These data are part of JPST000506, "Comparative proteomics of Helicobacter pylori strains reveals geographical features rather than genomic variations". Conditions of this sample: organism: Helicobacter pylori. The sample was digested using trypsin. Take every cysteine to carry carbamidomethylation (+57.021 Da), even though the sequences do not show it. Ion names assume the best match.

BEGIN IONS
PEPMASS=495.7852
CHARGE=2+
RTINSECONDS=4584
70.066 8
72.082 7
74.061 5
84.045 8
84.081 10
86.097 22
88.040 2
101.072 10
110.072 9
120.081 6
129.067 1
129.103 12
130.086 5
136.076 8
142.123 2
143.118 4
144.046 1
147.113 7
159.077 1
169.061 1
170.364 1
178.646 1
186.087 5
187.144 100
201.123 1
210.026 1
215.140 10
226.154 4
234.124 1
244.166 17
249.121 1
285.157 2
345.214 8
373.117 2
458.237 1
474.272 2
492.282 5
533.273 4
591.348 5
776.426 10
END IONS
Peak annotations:
- P immonium, 70.066
- V immonium, 72.082
- a1, 74.061
- Q-NH3 immonium, 84.045
- K-NH3 immonium, 84.081
- L/I immonium, 86.097
- Q immonium, 101.072
- F immonium, 120.081
- y1-H2O, 129.103
- y1-NH3, 130.086
- y1, 147.113
- internal GQ, 186.087
- a2, 187.144
- b2, 215.140
- y2-H2O, 226.154
- y2, 244.166
- internal FT, 249.121
- internal GQV, 285.157
- y3, 345.214
- y4-H2O, 474.272
- y4, 492.282
- y5, 591.348
- y7, 776.426
Peptide call: TLGQVFTPK (99%)
Modified residues: none | Error: +1.3 ppm | Explained intensity: 86% | Backbone bonds with an ion: 6 of 8 | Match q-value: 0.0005 | Neutral mass: 989.556 Da | Residues the ladder does not order: T1-L2, G3-Q4